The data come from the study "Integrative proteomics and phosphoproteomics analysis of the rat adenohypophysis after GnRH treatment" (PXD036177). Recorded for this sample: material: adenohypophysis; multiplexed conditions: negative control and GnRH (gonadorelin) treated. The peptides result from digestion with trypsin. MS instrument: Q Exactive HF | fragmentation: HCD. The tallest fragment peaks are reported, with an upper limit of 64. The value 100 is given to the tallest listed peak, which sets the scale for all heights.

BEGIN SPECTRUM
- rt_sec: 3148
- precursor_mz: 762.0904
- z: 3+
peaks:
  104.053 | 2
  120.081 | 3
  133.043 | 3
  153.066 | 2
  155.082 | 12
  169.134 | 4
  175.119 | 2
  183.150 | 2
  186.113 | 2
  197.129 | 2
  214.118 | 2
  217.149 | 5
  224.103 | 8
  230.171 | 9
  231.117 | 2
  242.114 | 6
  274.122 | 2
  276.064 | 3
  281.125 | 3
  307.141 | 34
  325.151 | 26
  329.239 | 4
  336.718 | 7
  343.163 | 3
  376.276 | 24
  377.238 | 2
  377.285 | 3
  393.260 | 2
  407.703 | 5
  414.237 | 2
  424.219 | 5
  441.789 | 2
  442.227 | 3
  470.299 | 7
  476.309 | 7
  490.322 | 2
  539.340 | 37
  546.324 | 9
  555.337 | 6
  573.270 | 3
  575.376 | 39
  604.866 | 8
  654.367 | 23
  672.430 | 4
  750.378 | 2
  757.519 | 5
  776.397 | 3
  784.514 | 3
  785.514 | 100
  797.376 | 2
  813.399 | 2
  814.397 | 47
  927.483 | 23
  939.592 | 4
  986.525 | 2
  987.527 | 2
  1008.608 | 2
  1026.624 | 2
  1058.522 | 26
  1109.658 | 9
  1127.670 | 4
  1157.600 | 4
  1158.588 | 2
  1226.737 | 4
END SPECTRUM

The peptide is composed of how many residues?
Residues: 16.

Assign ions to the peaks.
104.05 -> Imm-M, 120.08 -> Imm-F, 133.04 -> Imm-C(cam), 155.08 -> PG internal, 169.13 -> VP-CO internal, 197.13 -> VP internal, 224.10 -> PGS-H2O internal, 230.17 -> cleaved tag, 231.12 -> VM internal, 242.11 -> PGS internal, 274.12 -> LC(+57.02) internal, 276.06 -> C(+57.02)D internal, 329.24 -> b1, 343.16 -> PGST internal, 376.28 -> y1, 407.70 -> y4++, 442.23 -> PGSTV internal, 476.31 -> b2, 539.34 -> y2, 573.27 -> PGSTVM internal, 575.38 -> b3, 654.37 -> y3, 672.43 -> b4, 750.38 -> y11++, 757.52 -> a5, 785.51 -> b5, 797.38 -> y4-NH3, 814.40 -> y4, 927.48 -> y5, 939.59 -> b7, 1008.61 -> b8-H2O, 1026.62 -> b8, 1058.52 -> y6, 1109.66 -> b9-H2O, 1127.67 -> b9, 1157.60 -> y7, 1226.74 -> b10

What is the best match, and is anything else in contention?
(+229.16)-VFVPLPGSTVMLC(+57.02)DYK(+229.16), very high

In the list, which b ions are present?
b1, b2, b3, b4, b5, b7, b8, b9 and b10.

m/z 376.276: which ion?
The signal at m/z 376.276 is annotated y1: the last residue (K), charge 1+.

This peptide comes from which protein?
Protein odr-4 homolog (Odr4, A0A8I6AVP7), residues 340 to 355.